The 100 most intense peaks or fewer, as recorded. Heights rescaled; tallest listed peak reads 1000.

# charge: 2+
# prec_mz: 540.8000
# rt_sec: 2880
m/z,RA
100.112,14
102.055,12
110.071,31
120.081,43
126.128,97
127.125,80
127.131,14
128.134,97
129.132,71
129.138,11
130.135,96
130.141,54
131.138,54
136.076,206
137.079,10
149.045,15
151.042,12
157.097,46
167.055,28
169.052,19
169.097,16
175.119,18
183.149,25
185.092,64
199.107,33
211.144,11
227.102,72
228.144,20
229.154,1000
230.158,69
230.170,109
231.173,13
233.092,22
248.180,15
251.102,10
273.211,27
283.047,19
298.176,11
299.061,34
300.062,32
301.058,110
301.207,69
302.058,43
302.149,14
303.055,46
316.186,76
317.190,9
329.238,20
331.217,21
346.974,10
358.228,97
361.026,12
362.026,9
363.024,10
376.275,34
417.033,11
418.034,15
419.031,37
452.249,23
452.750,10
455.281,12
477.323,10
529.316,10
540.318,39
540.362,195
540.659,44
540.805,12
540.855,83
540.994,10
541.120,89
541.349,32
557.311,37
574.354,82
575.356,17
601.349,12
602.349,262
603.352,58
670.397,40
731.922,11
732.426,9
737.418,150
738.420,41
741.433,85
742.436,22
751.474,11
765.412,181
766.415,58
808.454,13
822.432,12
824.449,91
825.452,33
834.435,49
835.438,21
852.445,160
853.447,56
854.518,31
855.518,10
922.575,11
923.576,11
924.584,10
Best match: [TMT6plex]-AGPFYSPL
Match probability: 0.99
Mods: a TMT 6/10/11-plex tag on the N-terminus
Theoretical neutral mass: 1079.5854 Da
Explained intensity: 69%
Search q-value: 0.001
Protein match: GAK system ATP-grasp enzyme (DQK91_12535, A0A6P1ZIP2)
Protein positions: 64-71
Protein's organism: Oceanidesulfovibrio marinus
Precursor neutral mass: 1079.585 Da
Fragment annotation: [(229.154, "y_2+"), (316.186, "y_3+"), (301.207, "b_1+"), (358.228, "b_2+"), (455.281, "b_3+"), (602.349, "b_4+"), (765.412, "b_5+"), (852.445, "b_6+"), (211.144, "y_2-H2O+"), (298.176, "y_3-H2O+"), (834.435, "b_6-H2O+"), (273.211, "a_1+"), (574.354, "a_4+"), (737.418, "a_5+"), (824.449, "a_6+"), (157.097, "SP-CO internal"), (185.092, "SP internal"), (233.092, "YS-H2O internal"), (251.102, "YS internal"), (302.149, "GPF internal"), (120.081, "imm F"), (136.076, "imm Y"), (230.170, "cleaved tag"), (126.128, "reporter ion"), (127.125, "reporter ion"), (127.131, "reporter ion"), (128.134, "reporter ion"), (129.132, "reporter ion"), (129.138, "reporter ion"), (130.135, "reporter ion"), (130.141, "reporter ion"), (131.138, "reporter ion"), (137.079, "imm Y isotope"), (230.158, "y_2+ isotope"), (231.173, "cleaved tag isotope"), (317.190, "y_3+ isotope"), (575.356, "a_4+ isotope"), (603.352, "b_4+ isotope"), (738.420, "a_5+ isotope"), (766.415, "b_5+ isotope"), (825.452, "a_6+ isotope"), (835.438, "b_6-H2O+ isotope"), (853.447, "b_6+ isotope")]

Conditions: The analysed material came from Oceanidesulfovibrio marinus. Sample conditions: run type: fraction series; strain: CS1; material: cells. enzyme=trypsin. Which instrument and fragmentation? Q Exactive Plus and HCD.